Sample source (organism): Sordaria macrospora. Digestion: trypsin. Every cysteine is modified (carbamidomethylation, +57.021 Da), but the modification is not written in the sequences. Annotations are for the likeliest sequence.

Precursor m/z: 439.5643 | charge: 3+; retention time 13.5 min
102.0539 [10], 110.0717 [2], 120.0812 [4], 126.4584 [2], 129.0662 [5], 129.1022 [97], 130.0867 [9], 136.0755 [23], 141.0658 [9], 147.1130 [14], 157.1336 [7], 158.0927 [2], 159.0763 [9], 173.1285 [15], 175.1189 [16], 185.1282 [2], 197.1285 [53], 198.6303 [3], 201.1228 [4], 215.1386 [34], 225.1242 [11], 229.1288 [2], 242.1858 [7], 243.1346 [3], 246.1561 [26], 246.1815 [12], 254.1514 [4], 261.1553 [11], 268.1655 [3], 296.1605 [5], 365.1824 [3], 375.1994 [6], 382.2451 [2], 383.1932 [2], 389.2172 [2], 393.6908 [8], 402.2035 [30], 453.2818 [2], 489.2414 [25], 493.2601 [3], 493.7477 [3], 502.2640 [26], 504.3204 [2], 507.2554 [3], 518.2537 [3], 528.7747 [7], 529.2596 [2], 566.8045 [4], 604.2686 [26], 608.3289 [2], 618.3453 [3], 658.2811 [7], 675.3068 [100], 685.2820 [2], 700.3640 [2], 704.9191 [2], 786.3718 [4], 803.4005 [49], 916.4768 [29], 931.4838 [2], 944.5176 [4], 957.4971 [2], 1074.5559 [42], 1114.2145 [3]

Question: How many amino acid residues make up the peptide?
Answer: It contains 12 residues.

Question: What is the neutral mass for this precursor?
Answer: 1315.671 Da; that is (m/z − 1.00728) times 3.

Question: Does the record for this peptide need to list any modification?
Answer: No modifications to list.

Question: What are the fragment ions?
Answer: [(175.1189, "y1"), (246.1561, "y2"), (375.1994, "y3"), (489.2414, "y4"), (604.2686, "y5"), (675.3068, "y6"), (803.4005, "y7"), (402.2035, "y7++"), (916.4768, "y8"), (502.2640, "y9++"), (1074.5559, "y10"), (243.1346, "b2"), (158.0927, "y1-NH3"), (229.1288, "y2-NH3"), (658.2811, "y6-NH3"), (786.3718, "y7-NH3"), (393.6908, "y7-NH3++"), (493.2601, "y9-H2O++"), (493.7477, "y9-NH3++"), (528.7747, "y10-H2O++"), (225.1242, "b2-H2O"), (296.1605, "b3-H2O"), (383.1932, "b4-H2O"), (102.0539, "a1"), (215.1386, "a2"), (141.0658, "int AS-H2O"), (157.1336, "int LA-CO"), (159.0763, "int AS"), (173.1285, "int SL-CO"), (185.1282, "int LA"), (201.1228, "int SL"), (242.1858, "int LK")]

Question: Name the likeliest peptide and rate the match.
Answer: ELASLKADNEAR
Estimated confidence: 0.99

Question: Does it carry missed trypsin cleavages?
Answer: After K6; 1 in total.

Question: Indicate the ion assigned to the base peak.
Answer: m/z 675.3068, ion y6, the last 6 residues (ADNEAR), charge 1+.